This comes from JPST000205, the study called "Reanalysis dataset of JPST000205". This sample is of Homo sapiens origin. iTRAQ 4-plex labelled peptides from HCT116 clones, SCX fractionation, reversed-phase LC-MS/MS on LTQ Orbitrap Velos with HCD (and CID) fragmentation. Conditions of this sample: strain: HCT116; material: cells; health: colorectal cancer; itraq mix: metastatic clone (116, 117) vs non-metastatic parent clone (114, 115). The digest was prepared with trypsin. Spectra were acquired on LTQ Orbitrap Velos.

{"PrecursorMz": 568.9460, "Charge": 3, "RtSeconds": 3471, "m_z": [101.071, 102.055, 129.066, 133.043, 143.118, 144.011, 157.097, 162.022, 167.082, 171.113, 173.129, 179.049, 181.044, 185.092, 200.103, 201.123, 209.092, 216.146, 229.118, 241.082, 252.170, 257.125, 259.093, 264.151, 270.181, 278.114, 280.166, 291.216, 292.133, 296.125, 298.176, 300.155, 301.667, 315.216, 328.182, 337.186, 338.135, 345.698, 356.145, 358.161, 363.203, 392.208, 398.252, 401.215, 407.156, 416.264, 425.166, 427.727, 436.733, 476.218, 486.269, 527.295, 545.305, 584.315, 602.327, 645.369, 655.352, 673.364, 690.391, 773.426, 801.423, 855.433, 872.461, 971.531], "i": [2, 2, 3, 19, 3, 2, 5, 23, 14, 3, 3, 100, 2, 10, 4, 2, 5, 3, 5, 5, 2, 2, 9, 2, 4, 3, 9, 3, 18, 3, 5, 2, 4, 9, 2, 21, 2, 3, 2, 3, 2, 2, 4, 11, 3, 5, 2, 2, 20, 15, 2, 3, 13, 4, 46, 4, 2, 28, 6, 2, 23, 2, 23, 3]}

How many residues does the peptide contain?
Residues: 15.

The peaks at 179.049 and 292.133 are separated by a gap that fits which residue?
Gap of 113.084 observed, consistent with residue mass 113.084 for leucine or isoleucine (L/I).

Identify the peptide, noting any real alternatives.
[iTRAQ4plex]-AVTEGAQAVEEPSIC[Carbamidomethyl]
Est. probability: 0.99

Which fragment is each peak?
179.049 -> y1, 292.133 -> y2, 476.218 -> y4, 216.146 -> b1, 315.216 -> b2, 416.264 -> b3, 545.305 -> b4, 602.327 -> b5, 673.364 -> b6, 801.423 -> b7, 872.461 -> b8, 971.531 -> b9, 398.252 -> b3-H2O, 527.295 -> b4-H2O, 584.315 -> b5-H2O, 655.352 -> b6-H2O, 855.433 -> b8-NH3, 645.369 -> a6, 773.426 -> a7, 129.066 -> GA internal, 143.118 -> AV-CO internal, 157.097 -> PS-CO internal, 167.082 -> PS-H2O internal, 171.113 -> AV internal, 173.129 -> VT-CO internal, 185.092 -> PS internal, 200.103 -> AQ internal, 201.123 -> VT internal, 229.118 -> VE internal, 241.082 -> EE-H2O internal, 257.125 -> GAQ internal, 259.093 -> EE internal, 280.166 -> PSI-H2O internal, 298.176 -> PSI internal, 300.155 -> AVE internal, 338.135 -> EEP-H2O internal, 356.145 -> EEP internal, 358.161 -> VEE internal, 101.071 -> imm. Q, 102.055 -> imm. E, 133.043 -> imm. C(cam)

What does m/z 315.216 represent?
The identity of the m/z 315.216 peak is b2: the first 2 residues (AV), charge 1+.